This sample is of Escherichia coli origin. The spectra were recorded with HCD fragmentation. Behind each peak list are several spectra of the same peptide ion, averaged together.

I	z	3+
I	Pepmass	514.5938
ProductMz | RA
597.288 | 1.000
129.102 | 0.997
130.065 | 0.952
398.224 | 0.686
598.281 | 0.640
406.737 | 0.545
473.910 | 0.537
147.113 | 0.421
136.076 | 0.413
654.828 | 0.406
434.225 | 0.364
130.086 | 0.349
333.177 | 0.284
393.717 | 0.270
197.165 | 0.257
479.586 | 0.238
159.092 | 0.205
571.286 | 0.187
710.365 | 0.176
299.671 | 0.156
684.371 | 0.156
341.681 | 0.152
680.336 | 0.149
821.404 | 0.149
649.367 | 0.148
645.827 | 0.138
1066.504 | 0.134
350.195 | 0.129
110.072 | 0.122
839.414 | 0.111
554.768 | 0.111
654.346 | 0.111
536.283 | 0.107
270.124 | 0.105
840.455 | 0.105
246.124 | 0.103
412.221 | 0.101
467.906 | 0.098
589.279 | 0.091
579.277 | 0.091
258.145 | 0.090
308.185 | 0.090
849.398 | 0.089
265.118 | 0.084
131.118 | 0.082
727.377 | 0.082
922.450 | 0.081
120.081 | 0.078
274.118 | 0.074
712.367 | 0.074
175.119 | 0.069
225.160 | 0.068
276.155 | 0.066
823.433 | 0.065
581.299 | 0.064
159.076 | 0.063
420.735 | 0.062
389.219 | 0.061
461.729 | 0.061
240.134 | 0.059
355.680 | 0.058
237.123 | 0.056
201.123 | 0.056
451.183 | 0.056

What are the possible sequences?
- KISWM(+57.02)EIYTGEK (confidence 85%)
- (+57.02)-KISWMEIYTGEK (confidence 10%)

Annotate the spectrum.
147.113 y(1)
276.155 y(2)
333.177 y(3)
434.225 y(4)
597.288 y(5)
710.365 y(6)
839.414 y(7)
129.102 y(1)-H2O
130.086 y(1)-NH3
258.145 y(2)-H2O
579.277 y(5)-H2O
821.404 y(7)-H2O
598.281 y(9)-H2O(2+)
225.160 b(2)-NH3
159.076 internal-TG
201.123 internal-IS
237.123 internal-YT-CO
246.124 internal-SW-CO
265.118 internal-YT
274.118 internal-SW
451.183 internal-YTGE
136.076 immonium Y
159.092 immonium W

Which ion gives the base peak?
Assignment for m/z 597.288: y(5), i.e. the last 5 residues (YTGEK), charge 1+.

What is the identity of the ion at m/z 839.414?
m/z 839.414 is y(7): the last 7 residues (EIYTGEK), charge 1+.